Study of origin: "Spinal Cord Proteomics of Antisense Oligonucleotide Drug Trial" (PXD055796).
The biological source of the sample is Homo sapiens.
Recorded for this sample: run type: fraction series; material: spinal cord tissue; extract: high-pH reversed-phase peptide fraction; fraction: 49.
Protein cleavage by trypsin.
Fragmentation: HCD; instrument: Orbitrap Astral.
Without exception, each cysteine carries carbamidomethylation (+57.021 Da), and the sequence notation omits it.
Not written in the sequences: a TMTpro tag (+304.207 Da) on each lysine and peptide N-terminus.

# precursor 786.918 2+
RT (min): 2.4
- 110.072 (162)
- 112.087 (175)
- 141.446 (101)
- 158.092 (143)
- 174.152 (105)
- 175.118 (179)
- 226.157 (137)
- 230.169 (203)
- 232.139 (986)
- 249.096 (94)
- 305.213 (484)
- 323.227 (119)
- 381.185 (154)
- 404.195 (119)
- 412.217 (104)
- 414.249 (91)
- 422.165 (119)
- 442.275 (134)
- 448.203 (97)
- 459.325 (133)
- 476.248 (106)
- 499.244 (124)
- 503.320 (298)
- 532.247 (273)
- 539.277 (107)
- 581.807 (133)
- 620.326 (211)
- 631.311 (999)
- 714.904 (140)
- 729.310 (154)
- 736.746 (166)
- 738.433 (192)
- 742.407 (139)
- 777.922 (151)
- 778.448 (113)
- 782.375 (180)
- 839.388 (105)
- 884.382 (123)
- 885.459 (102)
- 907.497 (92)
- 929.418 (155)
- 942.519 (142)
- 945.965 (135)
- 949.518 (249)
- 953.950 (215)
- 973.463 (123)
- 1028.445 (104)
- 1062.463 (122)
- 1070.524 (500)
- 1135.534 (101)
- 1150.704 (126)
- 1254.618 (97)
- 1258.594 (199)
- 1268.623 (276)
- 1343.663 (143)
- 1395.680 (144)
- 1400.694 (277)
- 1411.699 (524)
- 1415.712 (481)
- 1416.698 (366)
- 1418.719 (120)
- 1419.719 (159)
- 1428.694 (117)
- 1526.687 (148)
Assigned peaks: 175.118 (y(1) +R), 232.139 (y(2) +G), 404.195 (y(4) +GD), 532.247 (y(5) +Q), 631.311 (y(6) +V), 973.463 (y(9) +VQD), 1070.524 (y(10) +P), 503.320 (b(2) +PT), 942.519 (b(6)), 158.092 (y(1)-NH3), 729.310 (y(7)-NH3), 777.922 (parent-H2O++), 539.277 (internal PVQDV), 112.087 (imm R-NH3), 305.213 (cleaved tag)
Peptide candidates:
- PTPVQDVQGDGR: high
Modified residues: only the fixed ones
Molecular formula: C60[13C]7H110N18[15N]2O23
Backbone bonds with an ion: 7 of 11
Protein match: Platelet-activating factor acetylhydrolase IB subunit alpha1 (PAFAH1B3, Q15102)
Protein positions: 11-22
Protein's organism: Homo sapiens
Precursor neutral mass: 1571.821 Da